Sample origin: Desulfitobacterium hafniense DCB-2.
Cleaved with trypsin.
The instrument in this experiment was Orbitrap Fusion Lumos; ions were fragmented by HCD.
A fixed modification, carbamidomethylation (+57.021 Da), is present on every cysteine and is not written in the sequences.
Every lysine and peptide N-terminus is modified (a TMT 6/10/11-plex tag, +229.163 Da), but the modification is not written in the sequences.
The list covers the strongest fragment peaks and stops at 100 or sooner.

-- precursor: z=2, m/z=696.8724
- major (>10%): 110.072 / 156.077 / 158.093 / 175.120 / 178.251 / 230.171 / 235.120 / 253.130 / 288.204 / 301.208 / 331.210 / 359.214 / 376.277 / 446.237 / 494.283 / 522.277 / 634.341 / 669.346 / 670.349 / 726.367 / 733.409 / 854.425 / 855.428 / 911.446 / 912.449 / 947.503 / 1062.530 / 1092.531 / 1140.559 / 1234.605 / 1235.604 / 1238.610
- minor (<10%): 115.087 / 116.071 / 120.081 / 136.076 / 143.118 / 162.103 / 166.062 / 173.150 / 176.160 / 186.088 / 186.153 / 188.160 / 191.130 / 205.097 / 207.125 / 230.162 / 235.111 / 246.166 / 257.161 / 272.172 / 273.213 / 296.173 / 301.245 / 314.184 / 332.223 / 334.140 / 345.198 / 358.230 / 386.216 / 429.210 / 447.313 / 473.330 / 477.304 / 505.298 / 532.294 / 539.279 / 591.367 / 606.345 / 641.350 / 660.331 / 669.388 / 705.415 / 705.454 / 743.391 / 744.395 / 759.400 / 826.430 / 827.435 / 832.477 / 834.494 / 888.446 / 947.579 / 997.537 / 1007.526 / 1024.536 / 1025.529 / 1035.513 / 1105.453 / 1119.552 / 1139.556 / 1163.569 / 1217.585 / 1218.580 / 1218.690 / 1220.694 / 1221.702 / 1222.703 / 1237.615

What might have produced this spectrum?
AGFEVVDDGVR, very strong, 99%

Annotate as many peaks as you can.
175.120: y1 | 331.210: y3 | 446.237: y4 | 660.331: y6 | 759.400: y7 | 888.446: y8 | 1035.513: y9 | 1092.531: y10 | 301.208: b1 | 358.230: b2 | 505.298: b3 | 634.341: b4 | 733.409: b5 | 832.477: b6 | 947.503: b7 | 1062.530: b8 | 1119.552: b9 | 158.093: y1-NH3 | 257.161: y2-NH3 | 314.184: y3-NH3 | 429.210: y4-NH3 | 273.213: a1 | 477.304: a3 | 606.345: a4 | 705.415: a5 | 334.140: internal-GFE | 120.081: immonium F | 230.171: intact tag

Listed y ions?
y1, y3, y4, y6, y7, y8, y9 and y10.

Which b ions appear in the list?
b1, b2, b3, b4, b5, b6, b7, b8 and b9.